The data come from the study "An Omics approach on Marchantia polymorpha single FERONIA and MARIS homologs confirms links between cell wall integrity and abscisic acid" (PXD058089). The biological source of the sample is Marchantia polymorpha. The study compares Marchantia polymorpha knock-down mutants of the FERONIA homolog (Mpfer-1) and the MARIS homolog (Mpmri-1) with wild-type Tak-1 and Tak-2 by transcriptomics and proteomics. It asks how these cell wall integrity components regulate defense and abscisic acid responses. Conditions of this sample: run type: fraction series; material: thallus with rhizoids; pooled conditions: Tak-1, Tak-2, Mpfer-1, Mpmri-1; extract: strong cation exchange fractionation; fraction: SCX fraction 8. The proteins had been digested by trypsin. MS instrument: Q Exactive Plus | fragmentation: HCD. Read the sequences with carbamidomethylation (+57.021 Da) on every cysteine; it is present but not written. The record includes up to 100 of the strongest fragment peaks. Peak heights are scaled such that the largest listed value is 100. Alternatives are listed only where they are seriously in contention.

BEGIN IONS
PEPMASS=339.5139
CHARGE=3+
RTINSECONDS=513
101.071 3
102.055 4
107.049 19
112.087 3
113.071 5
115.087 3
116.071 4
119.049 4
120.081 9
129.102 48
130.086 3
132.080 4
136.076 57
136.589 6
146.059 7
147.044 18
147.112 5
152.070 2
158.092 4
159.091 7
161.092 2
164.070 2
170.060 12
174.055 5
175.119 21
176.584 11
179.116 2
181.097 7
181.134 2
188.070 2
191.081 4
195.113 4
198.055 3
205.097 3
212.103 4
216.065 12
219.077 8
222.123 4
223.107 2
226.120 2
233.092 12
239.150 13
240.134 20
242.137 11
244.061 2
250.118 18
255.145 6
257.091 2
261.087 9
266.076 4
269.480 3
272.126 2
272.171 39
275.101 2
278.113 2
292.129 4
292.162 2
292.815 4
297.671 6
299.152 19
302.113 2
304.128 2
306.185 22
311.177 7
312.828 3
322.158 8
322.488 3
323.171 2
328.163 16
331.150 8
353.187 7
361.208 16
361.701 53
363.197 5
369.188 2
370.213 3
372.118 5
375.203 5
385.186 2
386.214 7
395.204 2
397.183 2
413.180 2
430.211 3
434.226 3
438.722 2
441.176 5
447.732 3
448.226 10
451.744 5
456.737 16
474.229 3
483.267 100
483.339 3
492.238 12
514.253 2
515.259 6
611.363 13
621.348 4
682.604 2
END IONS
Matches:
* NYQKPNPR - near certain, 99%
Theoretical neutral mass: 1015.5199 Da
Error: -0.1 ppm
Bond coverage: 7 of 7
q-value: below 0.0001
Protein: Proteasome subunit beta (AXG93_4773s1480, A0A176WJY4)
Protein positions: 229-236
Observed mass: 1015.520 Da
Ions assigned: 483.267: y4, 136.076: Y immonium, 361.701: y6-NH3^2, 272.171: y2, 306.185: y5^2, 175.119: y1, 250.118: a2, 611.363: y5, 242.137: y4^2, 261.087: b2-NH3, 386.214: y3, 136.589: y2^2, 297.671: y5-NH3^2, 255.145: y2-NH3, 451.744: y7^2, 212.103: PN internal, 158.092: y1-NH3, 292.129: YQ internal, 370.213: y6^2, 112.087: R-NH3 immonium, 101.071: Q immonium, 369.188: y3-NH3, 278.113: b2